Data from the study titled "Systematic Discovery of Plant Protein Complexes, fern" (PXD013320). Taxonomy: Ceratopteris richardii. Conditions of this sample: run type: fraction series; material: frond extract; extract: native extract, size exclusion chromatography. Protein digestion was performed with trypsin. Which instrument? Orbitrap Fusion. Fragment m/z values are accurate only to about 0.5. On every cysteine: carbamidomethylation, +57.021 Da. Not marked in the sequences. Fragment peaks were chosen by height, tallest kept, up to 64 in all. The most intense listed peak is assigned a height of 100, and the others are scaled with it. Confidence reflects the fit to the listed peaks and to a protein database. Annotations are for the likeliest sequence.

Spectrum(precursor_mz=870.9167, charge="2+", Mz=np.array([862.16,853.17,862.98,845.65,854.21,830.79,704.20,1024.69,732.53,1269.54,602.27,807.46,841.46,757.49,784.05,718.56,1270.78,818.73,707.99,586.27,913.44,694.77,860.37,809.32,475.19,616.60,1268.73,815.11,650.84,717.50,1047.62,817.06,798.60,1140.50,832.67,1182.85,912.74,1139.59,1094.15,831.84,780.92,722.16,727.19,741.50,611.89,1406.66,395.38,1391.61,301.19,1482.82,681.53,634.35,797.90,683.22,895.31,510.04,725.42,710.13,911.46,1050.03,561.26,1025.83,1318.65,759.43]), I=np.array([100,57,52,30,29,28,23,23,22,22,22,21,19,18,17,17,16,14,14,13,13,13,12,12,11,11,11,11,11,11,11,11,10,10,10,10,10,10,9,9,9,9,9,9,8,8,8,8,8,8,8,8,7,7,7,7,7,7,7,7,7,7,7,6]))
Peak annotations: y7 at 911.46, y8 at 1024.69, y9 at 1139.59, y10 at 1268.73, b5 at 602.27, b6 at 717.50, b10^2+ at 616.60, b11 at 1318.65, b12^2+ at 741.50, b13^2+ at 797.90, b8-H2O at 913.44, prec-H2O^2+ at 862.16, y8 iso1 at 1025.83
First choice: ATYHEDITHYSYIK
Estimated confidence: 98%
Modified residues: none | Monoisotopic mass: 1739.8155 Da | Precursor error: +1.9 ppm | Bond coverage: 8 of 13 | Neutral mass: 1739.819 Da